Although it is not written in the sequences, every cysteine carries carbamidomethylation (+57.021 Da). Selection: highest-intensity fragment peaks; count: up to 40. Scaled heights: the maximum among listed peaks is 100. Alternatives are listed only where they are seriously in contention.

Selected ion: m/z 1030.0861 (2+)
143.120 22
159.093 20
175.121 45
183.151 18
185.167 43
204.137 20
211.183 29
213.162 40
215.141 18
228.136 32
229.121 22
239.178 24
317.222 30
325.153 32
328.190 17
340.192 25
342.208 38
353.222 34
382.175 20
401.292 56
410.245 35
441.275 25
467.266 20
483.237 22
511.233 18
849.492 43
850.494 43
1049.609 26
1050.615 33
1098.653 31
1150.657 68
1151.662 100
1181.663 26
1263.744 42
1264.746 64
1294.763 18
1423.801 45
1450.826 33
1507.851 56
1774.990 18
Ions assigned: no ion series assigned
Call: no confident match

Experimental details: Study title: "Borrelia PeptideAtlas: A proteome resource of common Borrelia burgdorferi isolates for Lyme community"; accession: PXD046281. Species of origin: Borreliella burgdorferi. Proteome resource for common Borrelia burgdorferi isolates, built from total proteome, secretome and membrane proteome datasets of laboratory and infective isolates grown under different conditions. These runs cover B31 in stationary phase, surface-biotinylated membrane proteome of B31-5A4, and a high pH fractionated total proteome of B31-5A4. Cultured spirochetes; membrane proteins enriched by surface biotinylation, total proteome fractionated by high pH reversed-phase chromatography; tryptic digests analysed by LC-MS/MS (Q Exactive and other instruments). Experimental condition: strain: B31; time: stationary phase; method: Q Exactive.